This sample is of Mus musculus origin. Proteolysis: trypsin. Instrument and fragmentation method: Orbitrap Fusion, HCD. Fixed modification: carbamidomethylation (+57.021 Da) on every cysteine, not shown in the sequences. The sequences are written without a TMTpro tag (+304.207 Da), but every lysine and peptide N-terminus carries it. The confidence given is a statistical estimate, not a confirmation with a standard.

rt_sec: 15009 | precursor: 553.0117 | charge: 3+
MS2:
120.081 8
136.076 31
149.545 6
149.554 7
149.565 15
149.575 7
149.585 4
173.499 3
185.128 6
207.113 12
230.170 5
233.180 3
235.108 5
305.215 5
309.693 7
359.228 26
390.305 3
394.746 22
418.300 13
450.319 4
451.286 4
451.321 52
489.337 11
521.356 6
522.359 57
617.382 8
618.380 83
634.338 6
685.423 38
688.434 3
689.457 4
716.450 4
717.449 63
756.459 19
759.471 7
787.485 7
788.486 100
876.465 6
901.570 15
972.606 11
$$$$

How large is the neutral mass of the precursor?
That works out to 1656.013 Da: (m/z − 1.00728) × 3.

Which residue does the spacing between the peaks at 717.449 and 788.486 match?
gap=71.037; residue=alanine (A); residue mass=71.037

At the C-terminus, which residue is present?
That is lysine (K).

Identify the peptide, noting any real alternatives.
LAEVALAYAK - 0.99

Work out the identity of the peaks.
788.486 → b5
618.380 → b3
717.449 → b4
522.359 → y2
451.321 → y1
685.423 → y3
136.076 → Y immonium
756.459 → y4
901.570 → b6
418.300 → b1
207.113 → int. AY-CO
489.337 → b2
972.606 → b7
185.128 → int. AL
305.215 → whole tag
235.108 → int. AY
689.457 → a4
390.305 → a1

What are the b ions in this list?
b1, b2, b3, b4, b5, b6 and b7.

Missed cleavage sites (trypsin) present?
No missed cleavages.